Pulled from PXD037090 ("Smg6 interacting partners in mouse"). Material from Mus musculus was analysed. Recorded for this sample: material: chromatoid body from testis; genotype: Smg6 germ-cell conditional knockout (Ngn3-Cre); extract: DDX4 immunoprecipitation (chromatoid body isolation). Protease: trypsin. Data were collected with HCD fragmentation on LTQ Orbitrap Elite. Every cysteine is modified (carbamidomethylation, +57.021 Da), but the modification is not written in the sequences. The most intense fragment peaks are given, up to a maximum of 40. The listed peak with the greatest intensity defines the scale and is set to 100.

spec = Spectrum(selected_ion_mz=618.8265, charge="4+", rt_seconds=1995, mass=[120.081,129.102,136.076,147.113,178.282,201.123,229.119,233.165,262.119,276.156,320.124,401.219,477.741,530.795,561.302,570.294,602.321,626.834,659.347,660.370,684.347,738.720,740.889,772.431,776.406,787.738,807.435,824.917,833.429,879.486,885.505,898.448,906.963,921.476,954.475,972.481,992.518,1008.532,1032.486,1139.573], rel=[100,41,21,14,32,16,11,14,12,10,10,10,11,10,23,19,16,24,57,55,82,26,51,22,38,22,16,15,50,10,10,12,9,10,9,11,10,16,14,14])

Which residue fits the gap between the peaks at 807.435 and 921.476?
Peak-to-peak difference 114.041; matches asparagine (N), residue mass 114.043.

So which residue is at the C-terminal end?
Lysine [K].

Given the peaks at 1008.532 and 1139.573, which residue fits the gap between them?
The distance between the peaks is 131.041, which fits the residue mass of methionine (M), 131.040.

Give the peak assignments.
147.113 y1, 276.156 y2, 879.486 y7, 1008.532 y8, 1139.573 y9, 570.294 y9 2+, 626.834 y10 2+, 684.347 y11 2+, 740.889 y12 2+, 776.406 y13 2+, 833.429 y14 2+, 906.963 y15 2+, 561.302 b5, 660.370 b6, 807.435 b7, 921.476 b8, 992.518 b9, 129.102 y1-H2O, 824.917 y14-NH3 2+, 898.448 y15-NH3 2+, 201.123 int LD-CO, 229.119 int LD, 262.119 int FN, 320.124 int GFD, 120.081 imm F

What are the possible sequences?
LKGFDVFNALDLMENKTFLEK - very high
Probable co-eluting peptide: MSQVAPSLSALIGEAVGAR/3 at m/z 619.67, with 602.321 y6, 659.347 y7, 772.431 y8, 972.481 b10